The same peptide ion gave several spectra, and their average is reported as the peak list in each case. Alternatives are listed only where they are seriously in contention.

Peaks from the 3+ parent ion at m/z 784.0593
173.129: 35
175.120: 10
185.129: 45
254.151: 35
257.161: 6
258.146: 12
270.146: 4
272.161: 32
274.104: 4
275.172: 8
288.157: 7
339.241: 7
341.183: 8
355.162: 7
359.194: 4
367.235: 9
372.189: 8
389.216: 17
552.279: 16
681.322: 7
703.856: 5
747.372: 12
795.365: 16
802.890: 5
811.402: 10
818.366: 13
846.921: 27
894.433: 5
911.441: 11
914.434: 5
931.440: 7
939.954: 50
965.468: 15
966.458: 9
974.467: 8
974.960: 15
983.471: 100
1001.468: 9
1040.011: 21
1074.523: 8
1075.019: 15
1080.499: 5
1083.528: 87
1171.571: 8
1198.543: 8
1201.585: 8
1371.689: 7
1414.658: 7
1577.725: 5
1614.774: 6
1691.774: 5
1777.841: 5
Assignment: AISLSGEAQSGRIDAVNEYNQK - 0.99
Modifications: none
Molecular formula: C98H160N30O37
Cleavages seen: 17 of 21
Source protein: Protein YdgA (ydgA, P77804)
Annotated peaks:
173.129: 35 "unassigned"
175.120: 10 "unassigned"
185.129: 45 "b2"
254.151: 35 "b3-H2O"
257.161: 6 "y2-H2O"
258.146: 12 "y2-NH3"
270.146: 4 "internal-SLS-H2O"
272.161: 32 "b3"
274.104: 4 "internal-SGE"
275.172: 8 "y2"
288.157: 7 "internal-SLS"
339.241: 7 "unassigned"
341.183: 8 "unassigned"
355.162: 7 "unassigned"
359.194: 4 "unassigned"
367.235: 9 "b4-H2O"
372.189: 8 "y3-NH3"
389.216: 17 "y3"
552.279: 16 "y4"
681.322: 7 "y5"
703.856: 5 "y12++"
747.372: 12 "y13++"
795.365: 16 "y6"
802.890: 5 "y14-NH3++"
811.402: 10 "y14++"
818.366: 13 "unassigned"
846.921: 27 "y15++"
894.433: 5 "y7"
911.441: 11 "y16++"
914.434: 5 "unassigned"
931.440: 7 "y17-NH3++"
939.954: 50 "y17++"
965.468: 15 "y8"
966.458: 9 "y8 isotope"
974.467: 8 "y18-H2O++"
974.960: 15 "y18-NH3++"
983.471: 100 "y18++"
1001.468: 9 "unassigned"
1040.011: 21 "y19++"
1074.523: 8 "y20-H2O++"
1075.019: 15 "y20-NH3++"
1080.499: 5 "y9"
1083.528: 87 "y20++"
1171.571: 8 "unassigned"
1198.543: 8 "unassigned"
1201.585: 8 "unassigned"
1371.689: 7 "unassigned"
1414.658: 7 "unassigned"
1577.725: 5 "unassigned"
1614.774: 6 "unassigned"
1691.774: 5 "unassigned"
1777.841: 5 "unassigned"

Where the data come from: Sample from Escherichia coli. The fragmentation method was HCD.